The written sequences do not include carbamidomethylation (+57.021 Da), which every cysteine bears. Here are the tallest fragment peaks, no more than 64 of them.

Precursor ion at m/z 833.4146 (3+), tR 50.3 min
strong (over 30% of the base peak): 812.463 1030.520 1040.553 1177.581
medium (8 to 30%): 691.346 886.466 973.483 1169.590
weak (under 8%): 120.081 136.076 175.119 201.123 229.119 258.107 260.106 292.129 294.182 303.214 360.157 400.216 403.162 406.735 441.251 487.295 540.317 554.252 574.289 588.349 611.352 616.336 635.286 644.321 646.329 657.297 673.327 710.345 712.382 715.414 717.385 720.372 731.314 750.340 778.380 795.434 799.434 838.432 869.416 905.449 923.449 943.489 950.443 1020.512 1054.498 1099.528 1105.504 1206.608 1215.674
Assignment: LSAQQYLFSYQEPMPVEQLAR, high
Monoisotopic mass: 2497.2311 Da | Mass error: -3.7 ppm | Explained intensity: 55% | Bonds covered: 11 of 20 | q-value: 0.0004 | Neutral mass: 2497.222 Da | Order taken from the database: L1-S2, A3-Q4, Q5-Y6, L7-Q11, Q18-A20
Fragment annotation:
120.081  immonium F
136.076  immonium Y
175.119  y1
201.123  b2
229.119  int VE
258.107  int QE
292.129  int QY
400.216  b4
406.735  y7²⁺
487.295  y4
616.336  y5
673.327  b6-H2O
691.346  b6
715.414  y6
795.434  y7-NH3
812.463  y7
943.489  y8
1020.512  b9-H2O
1040.553  y9
1169.590  y10

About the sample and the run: The sample comes from Polytomella sp. SAG 198.80. Conditions of this sample: strain: SAG 198.80; material: cells; medium: HBP medium with butyrate (1 gC/L); time: exponential growth phase. Digestion was done with trypsin. MS/MS acquired on Q Exactive HF.